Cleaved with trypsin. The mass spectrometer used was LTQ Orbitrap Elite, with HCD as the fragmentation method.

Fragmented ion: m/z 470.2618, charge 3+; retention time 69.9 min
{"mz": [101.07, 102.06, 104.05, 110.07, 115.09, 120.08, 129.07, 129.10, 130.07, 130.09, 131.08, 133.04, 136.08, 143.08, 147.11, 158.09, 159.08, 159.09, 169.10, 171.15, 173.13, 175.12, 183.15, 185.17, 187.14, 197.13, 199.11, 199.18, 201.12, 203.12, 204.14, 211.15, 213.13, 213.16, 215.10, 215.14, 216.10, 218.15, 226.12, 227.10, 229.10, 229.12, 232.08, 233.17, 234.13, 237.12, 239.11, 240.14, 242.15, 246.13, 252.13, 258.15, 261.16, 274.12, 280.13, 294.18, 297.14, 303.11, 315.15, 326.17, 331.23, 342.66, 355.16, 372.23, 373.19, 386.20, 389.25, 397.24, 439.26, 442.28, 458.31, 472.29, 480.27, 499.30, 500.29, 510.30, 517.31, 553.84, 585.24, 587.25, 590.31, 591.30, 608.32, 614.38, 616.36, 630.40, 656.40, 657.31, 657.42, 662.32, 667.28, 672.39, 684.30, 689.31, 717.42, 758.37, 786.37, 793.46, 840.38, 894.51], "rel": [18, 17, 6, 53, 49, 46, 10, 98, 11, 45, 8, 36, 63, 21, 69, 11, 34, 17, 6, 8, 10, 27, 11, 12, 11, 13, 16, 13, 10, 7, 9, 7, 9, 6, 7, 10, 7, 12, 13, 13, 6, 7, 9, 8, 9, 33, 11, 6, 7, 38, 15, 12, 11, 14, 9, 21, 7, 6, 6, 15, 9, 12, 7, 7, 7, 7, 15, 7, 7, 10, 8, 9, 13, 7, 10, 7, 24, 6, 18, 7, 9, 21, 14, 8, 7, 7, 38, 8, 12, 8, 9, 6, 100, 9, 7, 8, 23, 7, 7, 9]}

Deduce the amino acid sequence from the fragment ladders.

The precursor at m/z 470.2618, charge 3+, has a neutral mass of 1407.764 Da.

We read the y series from the C-terminus, starting from water plus a proton (19.018):
y1 147.11: +128.09 = K
y2 218.15: +71.04 = A
y3 331.23: +113.08 = L/I
y 656.40: +325.17 = unidentified residues
y 793.46: +137.06 = H
y 894.51: +101.05 = T
Delta mass, final y ion to intact peptide (MH+): 514.26 = unidentified residues

Reading the b ions from the N-terminus, with a proton (1.007) as the start:
b2 143.08: +142.07 = a mass that would fit A + A
b3 303.11: +160.03 = C(+57.02)

b 303.11 plus y 894.51 differs from the neutral mass plus two protons by 212.16 = possibly L/I + V

So far the sequence reads {142.07}C(cam){212.16}TH{325.17}LAK, with masses in place of the unread parts. Each L may be isoleucine.

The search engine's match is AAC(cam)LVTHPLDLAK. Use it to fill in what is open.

Gap 142.07 -> AA (142.074)
Gap 212.16 -> LV (212.152)
Gap 325.17 -> PLD (325.164)
The peptide's calculated mass is 1407.754 Da.

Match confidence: 0.99
Peak annotations: 110.07 -> Imm-H, 115.09 -> a(2), 129.10 -> y(1)-H2O, 130.09 -> y(1)-NH3, 133.04 -> Imm-C(cam), 143.08 -> b(2), 147.11 -> y(1), 201.12 -> y(2)-NH3, 218.15 -> y(2), 303.11 -> b(3), 326.17 -> int. PLD, 331.23 -> y(3), 373.19 -> int. C(cam)LV, 397.24 -> y(7)++, 553.84 -> y(10)++, 656.40 -> y(6), 793.46 -> y(7), 894.51 -> y(8)